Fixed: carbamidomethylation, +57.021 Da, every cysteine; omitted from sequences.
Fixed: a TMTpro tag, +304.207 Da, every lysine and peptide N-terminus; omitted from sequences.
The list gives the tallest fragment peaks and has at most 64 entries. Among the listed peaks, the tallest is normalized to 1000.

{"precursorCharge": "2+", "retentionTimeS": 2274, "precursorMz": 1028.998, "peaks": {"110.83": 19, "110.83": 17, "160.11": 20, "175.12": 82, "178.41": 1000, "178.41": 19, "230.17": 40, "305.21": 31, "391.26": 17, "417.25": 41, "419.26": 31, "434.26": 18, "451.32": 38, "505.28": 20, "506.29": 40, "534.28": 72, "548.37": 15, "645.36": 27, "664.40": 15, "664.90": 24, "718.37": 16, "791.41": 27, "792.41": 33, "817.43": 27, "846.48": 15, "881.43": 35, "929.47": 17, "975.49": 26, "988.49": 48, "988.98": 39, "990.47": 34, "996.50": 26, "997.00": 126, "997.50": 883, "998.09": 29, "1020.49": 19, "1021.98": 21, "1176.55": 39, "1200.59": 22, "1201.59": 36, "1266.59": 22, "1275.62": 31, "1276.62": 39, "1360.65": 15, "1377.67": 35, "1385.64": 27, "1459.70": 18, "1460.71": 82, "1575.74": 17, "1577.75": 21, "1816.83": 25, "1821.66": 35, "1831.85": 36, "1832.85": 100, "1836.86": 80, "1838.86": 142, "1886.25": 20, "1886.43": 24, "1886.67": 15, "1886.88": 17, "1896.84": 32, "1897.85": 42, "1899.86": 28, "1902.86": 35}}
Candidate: NDM(ox)TVWSEEVEIER (prob. 0.90)
Intensity explained: 18%
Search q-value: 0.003
Source protein: Cobalamin trafficking protein CblD (MMADHC, Q9H3L0)
Protein positions: 184-197
Residues the ladder does not order: M3-T4, S7-E9, V10-E11, I12-E13
Peak annotations: y1 at 175.12; whole tag at 305.21; a1 at 391.26; y3 at 417.25; b1 at 419.26; a2 at 506.29; b2 at 534.28; y5 at 645.36; b4-CH4SO at 718.37; b5-CH4SO at 817.43; b5 at 881.43; y8 at 990.47; p-CH4SO 2+ at 997.00; p-NH3 2+ at 1020.49; y9 at 1176.55; y10 at 1275.62; y10 13C at 1276.62; y12-CH4SO at 1459.70

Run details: The sample was prepared from Homo sapiens. Recorded for this sample: strain: HCT116; material: cell lysate; extract: soluble fraction after 48-58 °C heat gradient; multiplexed treatments: water control, O-acetyl-ADP-ribose, ADP-ribose, nicotinamide, NAD, AMP (1 mM each). Cleavage enzyme: trypsin. Fragmentation by HCD; spectra measured on Orbitrap Fusion Lumos.